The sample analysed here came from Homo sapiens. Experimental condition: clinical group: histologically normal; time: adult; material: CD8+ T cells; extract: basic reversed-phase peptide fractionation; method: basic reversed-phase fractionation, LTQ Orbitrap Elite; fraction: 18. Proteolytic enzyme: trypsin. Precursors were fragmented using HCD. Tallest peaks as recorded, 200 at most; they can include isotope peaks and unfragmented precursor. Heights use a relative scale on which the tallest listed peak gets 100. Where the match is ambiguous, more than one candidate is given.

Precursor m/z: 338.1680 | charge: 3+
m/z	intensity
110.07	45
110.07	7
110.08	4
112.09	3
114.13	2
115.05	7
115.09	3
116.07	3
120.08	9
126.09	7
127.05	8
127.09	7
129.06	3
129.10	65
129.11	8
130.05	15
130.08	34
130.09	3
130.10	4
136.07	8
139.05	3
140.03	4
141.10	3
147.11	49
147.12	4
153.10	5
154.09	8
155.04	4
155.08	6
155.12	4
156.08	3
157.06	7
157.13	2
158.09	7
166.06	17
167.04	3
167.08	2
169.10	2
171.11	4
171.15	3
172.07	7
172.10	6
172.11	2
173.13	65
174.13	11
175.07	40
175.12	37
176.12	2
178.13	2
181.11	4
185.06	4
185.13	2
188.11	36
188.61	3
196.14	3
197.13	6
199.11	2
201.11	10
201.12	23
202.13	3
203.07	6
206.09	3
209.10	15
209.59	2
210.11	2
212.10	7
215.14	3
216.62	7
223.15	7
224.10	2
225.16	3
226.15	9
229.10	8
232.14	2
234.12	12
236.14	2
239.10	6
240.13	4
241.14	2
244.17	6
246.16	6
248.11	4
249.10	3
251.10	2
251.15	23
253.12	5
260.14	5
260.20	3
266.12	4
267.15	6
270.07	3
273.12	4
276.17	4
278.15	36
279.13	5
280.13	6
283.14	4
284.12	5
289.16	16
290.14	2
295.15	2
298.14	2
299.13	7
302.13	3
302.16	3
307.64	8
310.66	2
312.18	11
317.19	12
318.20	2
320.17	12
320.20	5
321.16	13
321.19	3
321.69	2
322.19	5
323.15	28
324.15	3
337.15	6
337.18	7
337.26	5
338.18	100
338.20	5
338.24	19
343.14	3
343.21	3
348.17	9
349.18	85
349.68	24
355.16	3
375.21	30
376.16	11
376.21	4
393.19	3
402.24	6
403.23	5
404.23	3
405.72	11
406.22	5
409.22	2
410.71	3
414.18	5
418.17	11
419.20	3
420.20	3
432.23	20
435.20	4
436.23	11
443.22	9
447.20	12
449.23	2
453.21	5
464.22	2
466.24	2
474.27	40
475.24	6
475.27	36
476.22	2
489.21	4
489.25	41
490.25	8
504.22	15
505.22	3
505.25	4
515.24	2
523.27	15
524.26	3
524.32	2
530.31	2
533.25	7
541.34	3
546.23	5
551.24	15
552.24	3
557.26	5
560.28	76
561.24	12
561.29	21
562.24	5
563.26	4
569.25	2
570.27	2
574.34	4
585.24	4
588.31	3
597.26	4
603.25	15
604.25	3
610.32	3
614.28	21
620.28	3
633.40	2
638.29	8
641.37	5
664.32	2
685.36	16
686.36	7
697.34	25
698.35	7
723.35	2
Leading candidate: DSIHAGGPMK
Estimated probability: 0.99
Alternative assignments: nothing close
Mods: none
Explained intensity: 45%
Protein: Serine/threonine-protein phosphatase 2B catalytic subunit gamma isoform (PPP3CC, P48454)
Residues: 482-491
Taxon: Homo sapiens
Residues the ladder does not order: none
Assigned peaks: 110.07: imm(H) | 129.10: y1-18 | 130.08: y1-17 | 147.11: y1 | 175.07: a2 | 185.06: b2-18 | 188.11: y3^2+ | 188.61: y3^2+ iso1 | 203.07: b2 | 212.10: int(GGP) | 216.62: y4^2+ | 260.14: y2-18 | 266.12: int(HAG) | 278.15: y2 | 283.14: int(AGGP) | 298.14: b3-18 | 320.17: int(SIH-18) | 322.19: int(IHA) | 323.15: int(HAGG) | 324.15: int(HAGG) iso1 | 338.18: int(SIH) | 343.14: int(GGPM) | 349.18: y7^2+ | 349.68: y7^2+ iso1 | 375.21: y3 | 376.21: y3 iso1 | 405.72: y8^2+ | 406.22: y8^2+ iso1 | 409.22: int(SIHA) | 432.23: y4 | 435.20: b4-18 | 449.23: y9^2+ | 453.21: b4 | 489.25: y5 | 490.25: y5 iso1 | 560.28: y6 | 561.29: y6 iso1 | 563.26: b6-18 | 620.28: b7-18 | 638.29: b7 | 697.34: y7 | 698.35: y7 iso1